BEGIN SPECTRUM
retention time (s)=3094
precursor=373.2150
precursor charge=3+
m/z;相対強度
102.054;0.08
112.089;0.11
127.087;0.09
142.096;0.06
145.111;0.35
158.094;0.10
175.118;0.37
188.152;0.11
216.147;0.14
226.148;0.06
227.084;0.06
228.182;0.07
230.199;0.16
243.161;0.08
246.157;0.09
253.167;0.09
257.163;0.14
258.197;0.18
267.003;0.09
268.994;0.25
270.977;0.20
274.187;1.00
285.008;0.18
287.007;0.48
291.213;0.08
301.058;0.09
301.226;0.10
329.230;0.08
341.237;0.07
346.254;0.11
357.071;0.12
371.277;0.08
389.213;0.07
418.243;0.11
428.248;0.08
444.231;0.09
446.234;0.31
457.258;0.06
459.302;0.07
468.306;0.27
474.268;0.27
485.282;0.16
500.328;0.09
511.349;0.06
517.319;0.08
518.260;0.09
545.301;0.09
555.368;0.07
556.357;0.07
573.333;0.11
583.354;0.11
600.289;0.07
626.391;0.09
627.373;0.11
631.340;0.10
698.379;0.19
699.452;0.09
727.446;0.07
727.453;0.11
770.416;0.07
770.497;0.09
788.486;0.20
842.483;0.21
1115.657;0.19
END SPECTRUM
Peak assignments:
- 175.12: y1
- 474.27: y4
- 573.33: y5
- 246.16: b1
- 446.23: b3
- 545.30: b4
- 158.09: y1-17
- 418.24: a3
- 102.05: immonium E
- 145.11: whole tag
Putative IDs: {"[+144.1021]-TAEVVGLER": "secure, 99%"}
Elemental formula: C45[13C]3H84N13[15N]O16
Theoretical neutral mass: 1116.6261 Da
Backbone bonds with an ion: 5 of 8
Precursor neutral mass: 1116.623 Da
Residues whose order the peaks leave open: A2-E3, G6-E8

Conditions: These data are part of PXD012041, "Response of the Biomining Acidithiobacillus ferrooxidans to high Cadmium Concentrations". The sample material stems from Acidithiobacillus ferrooxidans ATCC 53993. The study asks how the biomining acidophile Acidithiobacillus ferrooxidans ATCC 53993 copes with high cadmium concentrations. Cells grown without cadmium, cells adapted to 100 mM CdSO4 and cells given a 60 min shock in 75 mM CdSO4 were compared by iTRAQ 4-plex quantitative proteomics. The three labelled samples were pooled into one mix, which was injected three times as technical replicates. The sample: strain: ATCC 53993; material: cells; itraq mix: control (114), adapted to 100 mM CdSO4 (115), 60 min shock in 75 mM CdSO4 (116). The proteins were cleaved with trypsin. The peptides were measured on TripleTOF 5600.